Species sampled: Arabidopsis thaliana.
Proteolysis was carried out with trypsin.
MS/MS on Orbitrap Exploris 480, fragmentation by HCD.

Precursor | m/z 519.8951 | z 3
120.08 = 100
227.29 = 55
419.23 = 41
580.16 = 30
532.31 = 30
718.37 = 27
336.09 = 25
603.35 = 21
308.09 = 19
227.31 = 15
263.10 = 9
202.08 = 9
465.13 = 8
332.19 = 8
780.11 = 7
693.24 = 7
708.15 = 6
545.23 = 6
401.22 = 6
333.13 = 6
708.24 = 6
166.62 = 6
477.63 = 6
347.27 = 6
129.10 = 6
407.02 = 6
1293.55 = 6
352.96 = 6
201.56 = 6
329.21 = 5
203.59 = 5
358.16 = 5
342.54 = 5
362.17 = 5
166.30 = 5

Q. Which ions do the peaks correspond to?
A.
  332.19 y3
  419.23 y4
  532.31 y5
  603.35 y6
  718.37 y7
  336.09 b2
  465.13 b3
  580.16 b4
  693.24 b5
  129.10 y1-H2O
  401.22 y4-H2O
  308.09 a2
  202.08 int SN
  263.10 int FD
  358.16 int EDI
  120.08 imm F

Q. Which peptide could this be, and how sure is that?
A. C[+45.9877]WEDIFDAISNAK
Match confidence: almost certain, 99%
Lower-ranked matches: none in contention

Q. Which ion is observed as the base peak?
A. m/z 120.08 is labelled imm F, which refers to the immonium ion of phenylalanine.

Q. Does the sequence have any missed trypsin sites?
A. No.

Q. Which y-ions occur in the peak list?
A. y3, y4, y5, y6 and y7.

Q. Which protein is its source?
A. Phospholipase D alpha 1 (PLDALPHA1, Q38882), residues 211 to 223; number of other genes with the same peptide: 1.